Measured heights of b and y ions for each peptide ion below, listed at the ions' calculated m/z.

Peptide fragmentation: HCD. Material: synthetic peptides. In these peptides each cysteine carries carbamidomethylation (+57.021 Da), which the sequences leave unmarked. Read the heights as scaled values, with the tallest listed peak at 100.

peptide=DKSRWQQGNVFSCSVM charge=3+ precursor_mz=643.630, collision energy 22
150.058	73	y1+
249.127	18	y2+
600.299	18	b10++
673.834	23	b11++
717.350	16	b12++
797.365	27	b13++
840.881	100	b14++
890.415	95	b15++

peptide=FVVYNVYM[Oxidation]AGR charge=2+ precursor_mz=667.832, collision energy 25
175.119	2	y1+
232.140	5	y2+
247.144	100	b2+
303.178	8	y3+
307.142	1	y5++
346.213	38	b3+
356.676	1	y6++
413.697	2	y7++
450.213	10	y4+
495.229	7	y8++
509.276	5	b4+
544.763	14	y9++
594.298	2	y10++
613.276	56	y5+
623.319	6	b5+
712.345	20	y6+
722.387	6	b6+
826.388	49	y7+
885.451	1	b7+
989.451	62	y8+
1032.486	1	b8+
1088.519	49	y9+
1103.523	1	b9+
1160.544	1	b10+
1187.588	2	y10+

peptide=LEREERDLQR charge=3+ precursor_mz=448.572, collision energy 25
175.119	10	y1+
243.134	2	b2+
303.178	2	y2+
344.198	11	y5++
399.235	2	b3+
407.214	6	b6++
408.720	100	y6++
416.262	7	y3+
464.728	20	b7++
473.241	3	y7++
521.270	4	b8++
528.278	35	b4+
531.289	4	y4+
585.299	18	b9++
657.320	3	b5+

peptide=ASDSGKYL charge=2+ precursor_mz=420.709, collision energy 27
132.102	20	y1+
159.076	70	b2+
274.103	8	b3+
295.165	11	y2+
341.674	4	y6++
361.135	5	b4+
385.190	13	y7++
423.260	8	y3+
480.282	28	y4+
546.252	5	b6+
567.314	71	y5+
682.341	100	y6+
709.315	14	b7+
769.373	45	y7+

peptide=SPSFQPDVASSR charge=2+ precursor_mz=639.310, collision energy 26
175.119	1	y1+
185.092	11	b2+
262.151	1	y2+
272.124	7	b3+
349.183	3	y3+
366.188	1	y7++
419.193	7	b4+
420.220	5	y4+
430.217	2	y8++
503.751	1	y9++
519.289	6	y5+
547.251	30	b5+
595.794	16	y11++
634.315	3	y6+
644.304	1	b6+
731.368	100	y7+
759.331	1	b7+
858.399	1	b8+
859.427	26	y8+
929.436	1	b9+
1006.495	11	y9+
1016.468	1	b10+
1093.527	13	y10+
1103.500	1	b11+

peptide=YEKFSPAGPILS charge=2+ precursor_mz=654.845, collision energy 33
106.050	7	y1+
219.134	99	y2+
293.113	44	b2+
332.218	1	y3+
376.684	4	b6++
412.203	3	b7++
421.208	10	b3+
429.271	16	y4+
440.714	35	b8++
486.292	7	y5+
489.240	78	b9++
545.782	7	b10++
568.277	15	b4+
602.324	2	b11++
654.382	23	y7+
655.309	29	b5+
741.414	3	y8+
752.361	4	b6+
823.398	13	b7+
880.420	100	b8+
888.483	1	y9+
977.473	2	b9+
1016.578	10	y10+
1090.557	46	b10+
1145.620	2	y11+
1203.641	1	b11+

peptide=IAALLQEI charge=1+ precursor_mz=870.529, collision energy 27
132.102	10	y1+
185.128	9	b2+
256.166	60	b3+
369.250	100	b4+
389.203	24	y3+
482.334	31	b5+
502.287	12	y4+
610.392	19	b6+
615.371	6	y5+
686.408	4	y6+
739.435	24	b7+

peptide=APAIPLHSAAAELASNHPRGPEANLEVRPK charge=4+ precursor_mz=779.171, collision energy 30
147.113	4	y1+
169.097	38	b2+
240.134	75	b3+
244.166	6	y2+
353.218	44	b4+
428.256	4	y7++
429.745	4	b9++
465.264	7	b10++
499.335	12	y4+
500.782	3	b11++
533.962	5	y14+++
551.290	4	b17+++
565.304	11	b12++
600.987	5	y16+++
621.846	7	b13++
628.378	6	y5+
657.364	4	b14++
662.361	9	y18+++
731.910	26	y13++
800.439	12	y14++
805.423	8	y23+++
851.109	31	y24+++
857.461	10	y15++
858.483	8	b9+
900.977	26	y16++
921.155	100	y26+++
936.495	32	y17++
958.849	7	y27+++
993.037	14	y18++
1057.559	11	y19++
1093.077	14	y20++
1128.596	8	y21++
1129.600	18	b12+
1164.114	11	y22++
1207.630	17	y23++

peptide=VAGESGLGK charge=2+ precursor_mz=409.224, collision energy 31
147.113	14	y1+
171.113	40	b2+
204.134	17	y2+
228.134	6	b3+
317.218	8	y3+
374.240	9	y4+
444.209	6	b5+
461.272	27	y5+
590.314	8	y6+
647.336	100	y7+
718.373	96	y8+

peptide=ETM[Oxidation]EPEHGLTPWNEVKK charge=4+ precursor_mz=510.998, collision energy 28
147.113	24	y1+
231.098	3	b2+
275.208	11	y2+
309.184	7	y5++
374.276	12	y3+
436.907	9	y11+++
450.751	49	y7++
479.921	3	y12+++
501.274	15	y8++
503.319	22	y4+
512.272	100	y13+++
555.286	11	y14+++
586.327	12	y10++
604.298	12	y15+++
617.362	45	y5+
654.857	17	y11++
719.378	5	y12++
767.904	11	y13++
803.441	13	y6+
900.494	24	y7+
1001.541	4	y8+